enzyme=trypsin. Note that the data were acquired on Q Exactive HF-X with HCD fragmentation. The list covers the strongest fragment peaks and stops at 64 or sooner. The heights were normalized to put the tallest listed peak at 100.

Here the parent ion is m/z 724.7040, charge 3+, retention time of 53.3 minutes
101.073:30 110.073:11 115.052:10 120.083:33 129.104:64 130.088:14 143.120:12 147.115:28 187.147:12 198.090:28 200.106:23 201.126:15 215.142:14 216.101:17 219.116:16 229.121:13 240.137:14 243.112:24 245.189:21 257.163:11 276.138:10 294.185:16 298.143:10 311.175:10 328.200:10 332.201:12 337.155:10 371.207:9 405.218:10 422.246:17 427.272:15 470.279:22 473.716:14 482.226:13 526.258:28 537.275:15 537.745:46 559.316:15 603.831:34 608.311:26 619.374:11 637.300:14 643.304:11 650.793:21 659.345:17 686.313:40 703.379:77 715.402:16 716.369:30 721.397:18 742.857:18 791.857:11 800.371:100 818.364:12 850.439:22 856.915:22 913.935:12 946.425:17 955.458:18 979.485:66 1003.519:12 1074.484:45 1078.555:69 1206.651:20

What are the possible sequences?
AGSEHGHAAQQPEALDINTLI [99%]

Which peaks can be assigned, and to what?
{"101.073": "a2+", "110.073": "immonium H", "198.090": "b3-H2O+", "216.101": "b3+", "245.189": "y2+", "298.143": "internal-PEA", "473.716": "b10++", "526.258": "internal-PEALD", "537.745": "b11++", "650.793": "b13++", "686.313": "b14++", "742.857": "b15++", "791.857": "b16-NH3++", "800.371": "b16++", "818.364": "b9+", "856.915": "b17++", "913.935": "b18++", "946.425": "b10+", "955.458": "b19-H2O++", "1074.484": "b11+"}

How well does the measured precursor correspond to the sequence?
The calculated m/z is 724.6942, so the error is +13.6 ppm.

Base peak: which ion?
What appears at m/z 800.371 is b16++, namely the first 16 residues (AGSEHGHAAQQPEALD), charge 2+.

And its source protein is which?
Large ribosomal subunit protein uL13 (rplM, A0AB35G044, Leuconostoc gelidum), residues 127 to 147; it is shared, with other genes numbering 1.